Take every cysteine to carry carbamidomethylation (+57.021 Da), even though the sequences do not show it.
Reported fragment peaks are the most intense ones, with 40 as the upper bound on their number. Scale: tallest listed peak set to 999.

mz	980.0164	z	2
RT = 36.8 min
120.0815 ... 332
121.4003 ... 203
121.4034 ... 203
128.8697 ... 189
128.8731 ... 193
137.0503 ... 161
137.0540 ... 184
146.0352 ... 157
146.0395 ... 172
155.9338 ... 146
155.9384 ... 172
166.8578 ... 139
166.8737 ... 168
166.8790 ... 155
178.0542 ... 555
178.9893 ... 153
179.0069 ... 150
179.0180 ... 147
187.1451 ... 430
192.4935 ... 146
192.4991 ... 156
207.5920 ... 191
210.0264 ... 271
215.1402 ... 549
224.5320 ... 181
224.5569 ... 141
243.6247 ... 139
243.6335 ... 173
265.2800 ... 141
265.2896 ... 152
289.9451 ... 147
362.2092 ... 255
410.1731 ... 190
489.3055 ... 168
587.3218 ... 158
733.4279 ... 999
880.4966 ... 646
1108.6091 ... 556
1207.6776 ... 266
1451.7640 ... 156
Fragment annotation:
489.3055 → y4
733.4279 → y6 +PF
880.4966 → y7 +F
1108.6091 → y9 +EV
1207.6776 → y10 +V
215.1402 → b2 +TL
362.2092 → b3 +F
187.1451 → a2
410.1731 → FFD internal
587.3218 → PFTQI internal
120.0815 → imm. F
Assignment: TLFFDQVEVFPFTQIK 90%
Modifications: none
Calculated mass: 1958.0190 Da
Intensity explained: 46%
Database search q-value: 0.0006
Observed mass: 1958.018 Da
Order not fixed by the main ion series: T1-L2, F4-Q6, E8-V9, P11-F12, T13-K16

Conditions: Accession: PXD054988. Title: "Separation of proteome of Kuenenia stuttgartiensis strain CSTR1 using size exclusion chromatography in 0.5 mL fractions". Sample origin: Candidatus Kuenenia stuttgartensis. Conditions of this sample: run type: fraction series; strain: CSTR1; material: cell extract; extract: size exclusion fraction F3 (0.5 mL); fraction: F3. Protease for the digest: trypsin. The peptide ions were fragmented by HCD; the mass spectrometer was Orbitrap Fusion.